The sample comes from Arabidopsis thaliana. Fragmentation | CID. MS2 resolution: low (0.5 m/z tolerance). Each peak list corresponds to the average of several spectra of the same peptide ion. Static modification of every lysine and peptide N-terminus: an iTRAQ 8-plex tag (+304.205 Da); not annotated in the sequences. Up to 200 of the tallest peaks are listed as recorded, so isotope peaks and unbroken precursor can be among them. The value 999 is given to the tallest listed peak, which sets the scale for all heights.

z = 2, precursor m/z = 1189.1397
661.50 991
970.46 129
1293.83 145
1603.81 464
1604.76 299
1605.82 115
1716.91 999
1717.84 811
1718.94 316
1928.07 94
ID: NFSWMDIFEEIPIK (prob. 0.60)
Peak annotations: 661.50 = y3, 970.46 = b5, 1603.81 = b10, 1604.76 = b10 isotope, 1716.91 = b11, 1717.84 = b11 isotope